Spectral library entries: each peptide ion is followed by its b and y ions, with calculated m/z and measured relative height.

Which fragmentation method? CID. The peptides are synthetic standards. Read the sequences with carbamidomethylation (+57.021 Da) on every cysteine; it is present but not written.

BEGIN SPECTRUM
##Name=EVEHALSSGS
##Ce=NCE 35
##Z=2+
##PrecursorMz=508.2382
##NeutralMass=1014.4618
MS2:
* m/z 163.07 intensiteit 60 (y2)
* m/z 229.12 intensiteit 30 (b2)
* m/z 250.10 intensiteit 90 (y3)
* m/z 283.63 intensiteit 40 (b5++)
* m/z 329.66 intensiteit 20 (y7++)
* m/z 337.14 intensiteit 330 (y4)
* m/z 340.17 intensiteit 20 (b6++)
* m/z 358.16 intensiteit 40 (b3)
* m/z 383.69 intensiteit 30 (b7++)
* m/z 394.18 intensiteit 60 (y8++)
* m/z 443.72 intensiteit 1000 (y9++)
* m/z 450.22 intensiteit 310 (y5)
* m/z 455.72 intensiteit 210 (b9++)
* m/z 566.26 intensiteit 40 (b5)
* m/z 658.32 intensiteit 10 (y7)
* m/z 679.34 intensiteit 330 (b6)
* m/z 766.37 intensiteit 140 (b7)
* m/z 787.36 intensiteit 30 (y8)
* m/z 853.41 intensiteit 20 (b8)
* m/z 886.43 intensiteit 20 (y9)
* m/z 910.43 intensiteit 20 (b9)
END SPECTRUM

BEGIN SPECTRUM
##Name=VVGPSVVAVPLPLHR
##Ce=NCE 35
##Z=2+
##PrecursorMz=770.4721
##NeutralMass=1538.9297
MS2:
* m/z 440.25 intensiteit 30 (b5)
* m/z 522.31 intensiteit 140 (y4)
* m/z 539.32 intensiteit 60 (b6)
* m/z 594.37 intensiteit 20 (y11++)
* m/z 635.40 intensiteit 20 (y5)
* m/z 638.39 intensiteit 40 (b7)
* m/z 642.89 intensiteit 60 (y12++)
* m/z 671.40 intensiteit 150 (y13++)
* m/z 709.42 intensiteit 130 (b8)
* m/z 720.94 intensiteit 30 (y14++)
* m/z 732.45 intensiteit 1000 (y6)
* m/z 808.49 intensiteit 170 (b9)
* m/z 831.52 intensiteit 220 (y7)
* m/z 902.56 intensiteit 380 (y8)
* m/z 1001.63 intensiteit 370 (y9)
* m/z 1018.63 intensiteit 40 (b11)
* m/z 1100.69 intensiteit 30 (y10)
* m/z 1341.80 intensiteit 20 (y13)
* m/z 1365.83 intensiteit 20 (b14)
END SPECTRUM

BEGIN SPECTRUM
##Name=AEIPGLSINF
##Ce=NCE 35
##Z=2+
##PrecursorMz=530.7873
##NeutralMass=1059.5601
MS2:
* m/z 166.09 intensiteit 40 (y1)
* m/z 201.09 intensiteit 60 (b2)
* m/z 280.13 intensiteit 80 (y2)
* m/z 314.17 intensiteit 140 (b3)
* m/z 468.25 intensiteit 10 (b5)
* m/z 480.25 intensiteit 780 (y4)
* m/z 581.33 intensiteit 1000 (b6)
* m/z 668.36 intensiteit 10 (b7)
* m/z 747.40 intensiteit 440 (y7)
* m/z 781.45 intensiteit 20 (b8)
* m/z 895.49 intensiteit 50 (b9)
END SPECTRUM

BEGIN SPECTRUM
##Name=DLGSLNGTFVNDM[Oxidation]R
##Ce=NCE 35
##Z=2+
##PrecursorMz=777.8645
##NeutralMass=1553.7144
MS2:
* m/z 229.12 intensiteit 24 (b2)
* m/z 286.14 intensiteit 35 (b3)
* m/z 322.15 intensiteit 200 (y2)
* m/z 373.17 intensiteit 129 (b4)
* m/z 437.18 intensiteit 141 (y3)
* m/z 486.26 intensiteit 153 (b5)
* m/z 535.24 intensiteit 35 (y9++)
* m/z 551.22 intensiteit 965 (y4)
* m/z 591.78 intensiteit 82 (y10++)
* m/z 600.30 intensiteit 200 (b6)
* m/z 635.30 intensiteit 129 (y11++)
* m/z 650.29 intensiteit 577 (y5)
* m/z 657.32 intensiteit 82 (b7)
* m/z 663.81 intensiteit 588 (y12++)
* m/z 720.35 intensiteit 59 (y13++)
* m/z 758.37 intensiteit 200 (b8)
* m/z 797.36 intensiteit 788 (y6)
* m/z 898.41 intensiteit 247 (y7)
* m/z 905.44 intensiteit 129 (b9)
* m/z 955.43 intensiteit 871 (y8)
* m/z 1004.50 intensiteit 318 (b10)
* m/z 1069.47 intensiteit 1000 (y9)
* m/z 1118.55 intensiteit 71 (b11)
* m/z 1182.56 intensiteit 212 (y10)
* m/z 1233.57 intensiteit 141 (b12)
* m/z 1269.59 intensiteit 24 (y11)
* m/z 1326.61 intensiteit 47 (y12)
* m/z 1380.61 intensiteit 35 (b13)
END SPECTRUM

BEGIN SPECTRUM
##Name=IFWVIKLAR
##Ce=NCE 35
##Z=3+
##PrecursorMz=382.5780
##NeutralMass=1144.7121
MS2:
* m/z 244.17 intensiteit 10 (y4++)
* m/z 261.16 intensiteit 140 (b2)
* m/z 300.71 intensiteit 20 (y5++)
* m/z 350.25 intensiteit 40 (y6++)
* m/z 359.24 intensiteit 50 (y3)
* m/z 443.29 intensiteit 1000 (y7++)
* m/z 447.24 intensiteit 20 (b3)
* m/z 487.34 intensiteit 20 (y4)
* m/z 516.82 intensiteit 870 (y8++)
* m/z 546.31 intensiteit 20 (b4)
* m/z 600.42 intensiteit 30 (y5)
* m/z 659.39 intensiteit 10 (b5)
* m/z 699.49 intensiteit 10 (y6)
END SPECTRUM

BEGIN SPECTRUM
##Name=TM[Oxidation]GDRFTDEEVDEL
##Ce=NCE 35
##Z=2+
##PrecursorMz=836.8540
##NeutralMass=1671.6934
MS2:
* m/z 261.14 intensiteit 10 (y2)
* m/z 376.17 intensiteit 50 (y3)
* m/z 421.14 intensiteit 10 (b4)
* m/z 475.24 intensiteit 40 (y4)
* m/z 577.24 intensiteit 30 (b5)
* m/z 599.74 intensiteit 70 (b10++)
* m/z 604.28 intensiteit 40 (y5)
* m/z 649.27 intensiteit 140 (b11++)
* m/z 706.79 intensiteit 500 (b12++)
* m/z 712.81 intensiteit 50 (y12++)
* m/z 724.31 intensiteit 50 (b6)
* m/z 733.33 intensiteit 40 (y6)
* m/z 771.31 intensiteit 1000 (b13++)
* m/z 786.33 intensiteit 20 (y13++)
* m/z 825.36 intensiteit 40 (b7)
* m/z 940.38 intensiteit 100 (b8)
* m/z 949.40 intensiteit 30 (y8)
* m/z 1069.43 intensiteit 130 (b9)
* m/z 1096.47 intensiteit 10 (y9)
* m/z 1198.47 intensiteit 170 (b10)
* m/z 1252.57 intensiteit 20 (y10)
* m/z 1297.54 intensiteit 330 (b11)
* m/z 1412.56 intensiteit 100 (b12)
* m/z 1424.62 intensiteit 40 (y12)
END SPECTRUM

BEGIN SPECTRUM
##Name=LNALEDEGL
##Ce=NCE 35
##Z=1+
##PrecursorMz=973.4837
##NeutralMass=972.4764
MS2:
* m/z 299.17 intensiteit 81 (b3)
* m/z 412.26 intensiteit 81 (b4)
* m/z 433.19 intensiteit 51 (y4)
* m/z 541.30 intensiteit 333 (b5)
* m/z 562.24 intensiteit 202 (y5)
* m/z 656.33 intensiteit 525 (b6)
* m/z 675.32 intensiteit 242 (y6)
* m/z 746.36 intensiteit 374 (y7)
* m/z 785.37 intensiteit 1000 (b7)
* m/z 842.39 intensiteit 748 (b8)
* m/z 860.40 intensiteit 51 (y8)
END SPECTRUM